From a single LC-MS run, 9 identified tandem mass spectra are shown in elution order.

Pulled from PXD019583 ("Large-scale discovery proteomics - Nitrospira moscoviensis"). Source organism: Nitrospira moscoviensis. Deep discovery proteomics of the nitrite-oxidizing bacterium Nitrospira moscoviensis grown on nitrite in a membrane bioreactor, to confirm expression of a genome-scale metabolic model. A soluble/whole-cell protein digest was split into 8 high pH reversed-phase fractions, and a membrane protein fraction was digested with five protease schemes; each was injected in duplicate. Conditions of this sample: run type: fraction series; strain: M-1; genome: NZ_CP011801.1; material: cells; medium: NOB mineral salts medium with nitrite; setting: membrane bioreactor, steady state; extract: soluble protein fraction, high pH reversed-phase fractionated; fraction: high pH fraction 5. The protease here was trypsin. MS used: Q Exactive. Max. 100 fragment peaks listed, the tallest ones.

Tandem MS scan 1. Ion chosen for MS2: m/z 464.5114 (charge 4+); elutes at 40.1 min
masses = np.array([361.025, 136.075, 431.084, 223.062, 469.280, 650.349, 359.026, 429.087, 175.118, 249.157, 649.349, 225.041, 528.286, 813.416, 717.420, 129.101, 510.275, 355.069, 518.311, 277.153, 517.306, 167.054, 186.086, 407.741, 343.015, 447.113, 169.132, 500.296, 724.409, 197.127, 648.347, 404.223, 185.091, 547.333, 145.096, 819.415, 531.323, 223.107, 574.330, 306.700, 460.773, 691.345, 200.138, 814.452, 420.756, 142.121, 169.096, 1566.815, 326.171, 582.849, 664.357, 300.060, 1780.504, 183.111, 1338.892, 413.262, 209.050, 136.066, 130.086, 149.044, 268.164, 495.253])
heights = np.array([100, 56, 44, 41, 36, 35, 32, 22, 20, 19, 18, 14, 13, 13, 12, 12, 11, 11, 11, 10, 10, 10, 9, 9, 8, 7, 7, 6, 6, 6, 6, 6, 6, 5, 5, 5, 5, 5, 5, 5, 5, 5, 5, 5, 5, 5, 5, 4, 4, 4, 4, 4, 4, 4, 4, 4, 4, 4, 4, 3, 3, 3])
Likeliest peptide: RVGGASYQVPVEIRPAR (high, 90%)
Mass error: -3.2 ppm; Matched intensity: 26%; Backbone bonds with an ion: 7 of 16; Stretches of unproven order: R1-S6, V11-E12, I13-A16
Peak assignments:
136.075  Imm-Y
175.118  y1
186.086  GGA internal
306.700  y5 2+
326.171  PVE internal
420.756  y7 2+
460.773  y8-NH3 2+
469.280  y8 2+
500.296  a6
510.275  b6-H2O
528.286  b6
574.330  y10-NH3 2+
582.849  y10 2+
691.345  b7
724.409  y6-NH3
819.415  b8

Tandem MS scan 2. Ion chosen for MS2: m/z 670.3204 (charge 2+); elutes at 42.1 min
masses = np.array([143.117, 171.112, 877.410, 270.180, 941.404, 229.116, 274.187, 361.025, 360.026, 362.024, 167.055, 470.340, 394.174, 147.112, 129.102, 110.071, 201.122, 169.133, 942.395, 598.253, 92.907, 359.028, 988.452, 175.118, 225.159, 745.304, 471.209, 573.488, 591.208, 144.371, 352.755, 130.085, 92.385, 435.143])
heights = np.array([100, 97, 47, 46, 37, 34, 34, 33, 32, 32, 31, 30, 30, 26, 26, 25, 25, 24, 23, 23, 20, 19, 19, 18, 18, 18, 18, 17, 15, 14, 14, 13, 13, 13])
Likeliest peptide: AVVEPVM(ox)GFC(cam)SK (very high, 99%)
Mass error: -3.7 ppm; Matched intensity: 50%; Backbone bonds with an ion: 7 of 11; Stretches of unproven order: A1-V2, P5-V6, G8-F9, C10-S11
Peak assignments:
129.102  y1-H2O
130.085  y1-NH3
143.117  a2
147.112  y1
171.112  b2
201.122  VE-CO internal
229.116  VE internal
270.180  b3
394.174  y3
471.209  y8 2+
598.253  y5
745.304  y6
941.404  y8

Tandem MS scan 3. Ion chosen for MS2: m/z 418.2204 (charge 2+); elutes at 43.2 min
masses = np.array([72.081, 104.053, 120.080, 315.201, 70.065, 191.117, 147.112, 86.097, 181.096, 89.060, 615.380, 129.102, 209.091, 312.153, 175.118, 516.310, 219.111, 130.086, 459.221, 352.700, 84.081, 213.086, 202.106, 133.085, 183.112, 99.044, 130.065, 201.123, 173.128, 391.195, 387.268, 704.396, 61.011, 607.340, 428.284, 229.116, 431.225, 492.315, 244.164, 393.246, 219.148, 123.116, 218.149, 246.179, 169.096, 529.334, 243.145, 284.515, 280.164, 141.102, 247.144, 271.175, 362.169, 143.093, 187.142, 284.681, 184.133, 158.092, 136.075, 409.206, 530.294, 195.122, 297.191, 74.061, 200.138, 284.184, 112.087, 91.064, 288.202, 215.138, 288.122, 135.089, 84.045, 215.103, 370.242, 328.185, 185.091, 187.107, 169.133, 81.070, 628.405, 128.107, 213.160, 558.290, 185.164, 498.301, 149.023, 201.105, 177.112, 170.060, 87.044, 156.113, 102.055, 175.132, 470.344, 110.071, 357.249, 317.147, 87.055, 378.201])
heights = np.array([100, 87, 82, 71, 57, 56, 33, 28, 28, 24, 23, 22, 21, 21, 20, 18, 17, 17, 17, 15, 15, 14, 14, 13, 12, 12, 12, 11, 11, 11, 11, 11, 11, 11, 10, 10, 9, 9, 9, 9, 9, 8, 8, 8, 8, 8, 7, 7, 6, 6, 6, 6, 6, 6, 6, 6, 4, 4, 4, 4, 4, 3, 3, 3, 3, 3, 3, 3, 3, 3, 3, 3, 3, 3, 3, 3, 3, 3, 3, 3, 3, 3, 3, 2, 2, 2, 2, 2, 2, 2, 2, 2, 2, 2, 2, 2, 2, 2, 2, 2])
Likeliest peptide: MPDVFVK (very high, 99%)
Mass error: -5.6 ppm; Matched intensity: 43%; Backbone bonds with an ion: 6 of 6; Stretches of unproven order: none
Peak assignments:
70.065  Imm-P
72.081  Imm-V
84.081  Imm-K-NH3
104.053  Imm-M
120.080  Imm-F
129.102  y1-H2O
130.086  y1-NH3
147.112  y1
201.105  a2
246.179  y2
312.153  PDV internal
352.700  y6 2+
362.169  DVF internal
393.246  y3
459.221  PDVF internal
492.315  y4
558.290  PDVFV internal
607.340  y5
704.396  y6

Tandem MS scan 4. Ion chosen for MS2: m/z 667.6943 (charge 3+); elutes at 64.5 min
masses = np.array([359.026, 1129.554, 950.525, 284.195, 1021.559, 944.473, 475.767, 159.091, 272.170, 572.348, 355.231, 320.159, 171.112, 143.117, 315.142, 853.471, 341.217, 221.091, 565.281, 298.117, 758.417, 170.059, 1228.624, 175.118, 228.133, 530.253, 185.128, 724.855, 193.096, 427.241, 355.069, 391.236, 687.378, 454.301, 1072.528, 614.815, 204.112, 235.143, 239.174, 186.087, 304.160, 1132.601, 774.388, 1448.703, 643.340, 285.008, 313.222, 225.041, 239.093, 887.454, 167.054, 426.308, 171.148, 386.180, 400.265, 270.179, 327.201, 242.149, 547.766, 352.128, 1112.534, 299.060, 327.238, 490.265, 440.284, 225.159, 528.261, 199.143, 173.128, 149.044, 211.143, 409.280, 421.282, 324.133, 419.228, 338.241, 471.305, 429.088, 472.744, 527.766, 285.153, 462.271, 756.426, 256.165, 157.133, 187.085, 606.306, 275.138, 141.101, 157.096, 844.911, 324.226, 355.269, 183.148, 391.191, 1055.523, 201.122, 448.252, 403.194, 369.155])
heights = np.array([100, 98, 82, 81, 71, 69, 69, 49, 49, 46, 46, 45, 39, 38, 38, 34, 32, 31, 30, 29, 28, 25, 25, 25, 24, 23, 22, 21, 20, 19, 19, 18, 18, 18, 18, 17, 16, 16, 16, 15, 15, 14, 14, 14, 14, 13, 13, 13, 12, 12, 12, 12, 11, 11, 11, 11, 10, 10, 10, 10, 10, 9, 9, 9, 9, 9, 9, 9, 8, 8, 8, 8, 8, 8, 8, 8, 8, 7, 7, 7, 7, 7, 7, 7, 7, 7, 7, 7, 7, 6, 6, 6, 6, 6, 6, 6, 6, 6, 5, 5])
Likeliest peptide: GLIAVVGYVGQGEADTAKPR (very high, 99%)
Mass error: -4.0 ppm; Matched intensity: 43%; Backbone bonds with an ion: 17 of 19; Stretches of unproven order: G1-L2, G7-Y8
Peak assignments:
143.117  a2
171.112  b2
175.118  y1
256.165  VVG internal
270.179  AVV internal
272.170  y2
284.195  b3
285.153  VGQ internal
320.159  VGY internal
327.201  AVVG internal
327.238  a4
355.231  b4
400.265  y3
419.228  VVGY internal
426.308  a5
454.301  b5
471.305  y4
472.744  y9 2+
527.766  y10-H2O 2+
528.261  y10-NH3 2+
565.281  y11 2+
572.348  y5
606.306  y12-NH3 2+
614.815  y12 2+
687.378  y6
724.855  y14 2+
758.417  y7
774.388  y15 2+
887.454  y8
944.473  y9
1072.528  y10
1112.534  y11-NH3
1129.554  y11
1228.624  y12
1448.703  y14
Likely co-fragmented peptide: WQAPPILPEER, 2+, precursor 668.35. Ions: y2 304.160, b2 315.142, b3 386.180, y4 530.253, y5 643.340, y6 756.426, y7 853.471, y8 950.525, y9 1021.559

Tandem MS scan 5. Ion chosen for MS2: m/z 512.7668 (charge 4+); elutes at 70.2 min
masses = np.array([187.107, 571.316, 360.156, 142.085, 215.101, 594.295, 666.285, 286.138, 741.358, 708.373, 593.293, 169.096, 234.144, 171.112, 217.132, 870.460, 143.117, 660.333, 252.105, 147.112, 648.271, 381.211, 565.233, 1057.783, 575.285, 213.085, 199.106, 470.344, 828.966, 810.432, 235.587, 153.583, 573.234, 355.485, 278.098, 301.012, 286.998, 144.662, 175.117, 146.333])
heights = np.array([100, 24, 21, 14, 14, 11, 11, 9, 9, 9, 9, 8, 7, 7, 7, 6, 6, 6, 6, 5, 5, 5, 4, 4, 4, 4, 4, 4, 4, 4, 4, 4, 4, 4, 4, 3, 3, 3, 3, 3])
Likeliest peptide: DVAIHGGSLTEFLHPEVAR (high, 90%)
Mass error: -5.2 ppm; Matched intensity: 54%; Backbone bonds with an ion: 6 of 18; Stretches of unproven order: D1-V2, I4-G6, G7-L13, P15-A18
Peak assignments:
143.117  VA-CO internal
171.112  VA internal
175.117  y1
187.107  a2
215.101  b2
252.105  HGG internal
286.138  b3
381.211  b4-H2O
571.316  y5
575.285  b6-H2O
593.293  b6
708.373  y6

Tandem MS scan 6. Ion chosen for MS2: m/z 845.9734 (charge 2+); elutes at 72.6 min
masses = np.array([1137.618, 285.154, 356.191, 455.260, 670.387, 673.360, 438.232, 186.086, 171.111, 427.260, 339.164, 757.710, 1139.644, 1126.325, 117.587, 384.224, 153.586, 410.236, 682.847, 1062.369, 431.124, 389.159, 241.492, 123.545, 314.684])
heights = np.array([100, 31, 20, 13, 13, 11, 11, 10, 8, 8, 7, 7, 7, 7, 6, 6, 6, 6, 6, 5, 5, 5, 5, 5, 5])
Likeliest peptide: VAVNAVPGLAEPLVEGR (high, 90%)
Mass error: -5.4 ppm; Matched intensity: 69%; Backbone bonds with an ion: 5 of 16; Stretches of unproven order: V1-A2, V3-N4, P7-E11, P12-R17
Peak assignments:
171.111  b2
186.086  NA internal
285.154  AVN internal
356.191  AVNA internal
384.224  b4
438.232  b5-NH3
455.260  b5
670.387  y6
1137.618  y11

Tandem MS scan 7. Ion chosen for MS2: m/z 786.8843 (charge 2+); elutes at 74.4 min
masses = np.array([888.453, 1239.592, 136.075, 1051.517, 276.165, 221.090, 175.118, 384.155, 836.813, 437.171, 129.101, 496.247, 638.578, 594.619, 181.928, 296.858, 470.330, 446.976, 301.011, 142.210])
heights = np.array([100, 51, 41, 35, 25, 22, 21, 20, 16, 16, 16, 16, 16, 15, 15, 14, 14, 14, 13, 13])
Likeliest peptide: YGISTYPIWSETR (very high, 99%)
Mass error: -5.1 ppm; Matched intensity: 60%; Backbone bonds with an ion: 6 of 12; Stretches of unproven order: Y1-G2, S4-T5, P7-E11
Peak assignments:
136.075  Imm-Y
175.118  y1
221.090  b2
276.165  y2
888.453  y7
1051.517  y8
1239.592  y10

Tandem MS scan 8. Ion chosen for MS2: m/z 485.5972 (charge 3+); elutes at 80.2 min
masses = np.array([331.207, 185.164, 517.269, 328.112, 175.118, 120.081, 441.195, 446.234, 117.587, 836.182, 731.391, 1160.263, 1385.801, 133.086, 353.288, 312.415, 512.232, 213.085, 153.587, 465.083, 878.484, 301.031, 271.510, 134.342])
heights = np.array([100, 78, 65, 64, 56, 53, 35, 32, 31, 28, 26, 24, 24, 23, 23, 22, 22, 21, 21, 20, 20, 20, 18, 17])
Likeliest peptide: VLPDDLATLADGVR (high, 90%)
Mass error: -5.4 ppm; Matched intensity: 56%; Backbone bonds with an ion: 4 of 13; Stretches of unproven order: V1-L9, G12-V13
Peak assignments:
175.118  y1
185.164  a2
213.085  PD internal
328.112  PDD internal
331.207  y3
441.195  LPDD internal
446.234  y4
512.232  PDDLA internal
517.269  y5

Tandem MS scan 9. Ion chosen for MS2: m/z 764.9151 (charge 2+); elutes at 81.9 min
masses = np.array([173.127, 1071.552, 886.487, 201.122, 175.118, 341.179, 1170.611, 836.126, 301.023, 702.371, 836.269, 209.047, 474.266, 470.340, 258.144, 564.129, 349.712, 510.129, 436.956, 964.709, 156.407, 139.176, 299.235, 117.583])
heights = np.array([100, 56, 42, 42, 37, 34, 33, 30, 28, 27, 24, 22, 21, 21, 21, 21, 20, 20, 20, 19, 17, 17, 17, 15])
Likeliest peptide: TVGTVGQALVELADR (high, 90%)
Mass error: -6.6 ppm; Matched intensity: 46%; Backbone bonds with an ion: 6 of 14; Stretches of unproven order: T1-V2, T4-Q7, A8-L9, V10-E11, L12-D14
Peak assignments:
173.127  a2
175.118  y1
201.122  b2
258.144  b3
341.179  b4-H2O
474.266  y4
702.371  y6
886.487  y8